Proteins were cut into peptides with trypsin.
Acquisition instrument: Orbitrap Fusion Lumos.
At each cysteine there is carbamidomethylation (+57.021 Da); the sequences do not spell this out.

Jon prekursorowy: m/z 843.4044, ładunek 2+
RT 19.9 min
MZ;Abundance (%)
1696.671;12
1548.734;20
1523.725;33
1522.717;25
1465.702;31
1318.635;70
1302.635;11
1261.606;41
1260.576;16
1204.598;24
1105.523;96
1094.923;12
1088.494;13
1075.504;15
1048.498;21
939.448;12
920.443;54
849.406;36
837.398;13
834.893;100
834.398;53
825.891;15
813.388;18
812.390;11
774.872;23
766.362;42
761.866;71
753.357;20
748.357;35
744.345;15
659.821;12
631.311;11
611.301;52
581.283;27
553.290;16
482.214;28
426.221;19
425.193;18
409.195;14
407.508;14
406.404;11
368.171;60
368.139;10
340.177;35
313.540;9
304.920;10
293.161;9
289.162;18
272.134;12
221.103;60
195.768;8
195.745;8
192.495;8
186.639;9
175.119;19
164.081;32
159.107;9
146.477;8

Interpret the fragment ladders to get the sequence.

The precursor ion at m/z 843.4044 carries charge 2+, so its neutral mass is 1684.794 Da.

y-ion ladder, read starting at the C-terminus, from H2O plus a proton (19.018):
y1 175.119: +156.101 = R
y2 289.162: +114.043 = N
y3 426.221: +137.059 = H
y5 611.301: +185.080 = a gap that fits A + N, or G + Q (order open)
y6 748.357: +137.056 = H
y7 849.406: +101.049 = T
y8 920.443: +71.037 = A
y9 1048.498: +128.055 = Q
y10 1105.523: +57.025 = G
y11 1204.598: +99.075 = V
y12 1261.606: +57.008 = G
y13 1318.635: +57.029 = G
y14 1465.702: +147.067 = F
y15 1522.717: +57.015 = G
Last y -> MH+ (whole peptide): 163.08 = residues not identified by this step

b ladder from the N-terminus, baseline proton = 1.007:
b1 164.081: +163.074 = a mass that would fit Y
b2 221.103: +57.022 = G
b3 368.171: +147.068 = F
b4 425.193: +57.022 = G
b5 482.214: +57.021 = G
b6 581.283: +99.069 = V
b8 766.362: +185.079 = a gap that fits A + N, or G + Q (order open)
b9 837.398: +71.036 = A
b11 1075.504: +238.106 = a gap that fits H + T (order open)
b13 1260.576: +185.072 = a gap that fits A + N, or G + Q (order open)
Last b -> MH+ - H2O (whole peptide): 407.21 = residues not identified by this step

These steps get as far as [163.074]GFGGVGQATH[185.072]HNR, leaving the gaps open.

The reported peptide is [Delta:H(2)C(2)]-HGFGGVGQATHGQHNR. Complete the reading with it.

The gap of 163.074 is [Delta:H(2)C(2)]-H, calculated 163.075.
The gap of 185.072 is GQ, calculated 185.080.
Calculated mass 1684.793 Da; observed 1684.794 Da.

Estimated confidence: strong
Assigned peaks: b1 at 164.08, y1 at 175.12, b2 at 221.10, y2-17 at 272.13, y2 at 289.16, a3 at 340.18, b3 at 368.17, y3-17 at 409.20, b4 at 425.19, y3 at 426.22, b5 at 482.21, a6 at 553.29, b6 at 581.28, y5 at 611.30, y12(2+) at 631.31, y13(2+) at 659.82, y6 at 748.36, y15-17(2+) at 753.36, y15(2+) at 761.87, b8 at 766.36, precursor-18(2+) at 834.40, precursor-17(2+) at 834.89, b9 at 837.40, y7 at 849.41, y8 at 920.44, y9 at 1048.50, b11 at 1075.50, y10-17 at 1088.49, y10 at 1105.52, y11 at 1204.60, b13 at 1260.58, y12 at 1261.61, y13 at 1318.64, y14 at 1465.70, y15 at 1522.72, y15 iso1 at 1523.73